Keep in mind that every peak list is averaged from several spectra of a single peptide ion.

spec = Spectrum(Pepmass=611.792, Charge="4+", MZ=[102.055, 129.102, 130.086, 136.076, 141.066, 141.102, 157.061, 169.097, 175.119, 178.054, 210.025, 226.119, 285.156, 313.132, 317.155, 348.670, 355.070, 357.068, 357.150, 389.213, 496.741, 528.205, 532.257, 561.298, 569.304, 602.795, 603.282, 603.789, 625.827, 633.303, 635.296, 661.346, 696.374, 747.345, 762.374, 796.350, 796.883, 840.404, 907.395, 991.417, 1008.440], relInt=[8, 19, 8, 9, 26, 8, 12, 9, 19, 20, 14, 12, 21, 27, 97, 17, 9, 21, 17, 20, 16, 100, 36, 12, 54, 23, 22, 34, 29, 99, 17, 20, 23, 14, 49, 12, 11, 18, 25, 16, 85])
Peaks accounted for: [(175.119, "y1"), (389.213, "y3"), (633.303, "y5"), (317.155, "y5++"), (747.345, "y6"), (696.374, "b6"), (625.827, "b11++"), (661.346, "b12++"), (762.374, "b14++"), (569.304, "y5-CH4SO"), (285.156, "y5-CH4SO++"), (796.883, "b15-H2O++"), (840.404, "b16-H2O++"), (102.055, "imm. E")]
Sequence: AREPKNPQTVEASDSSNPM(ox)VDR (confidence 90%)
Modifications: oxidation on M19
Share of listed intensity explained: 44%
Cleavages seen: 8 of 21
Order taken from the database: A1-N6, P7-E11, S13-D14, P18-M19, V20-D21

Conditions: Taxonomy: Escherichia coli. The technique used to fragment the peptides was HCD.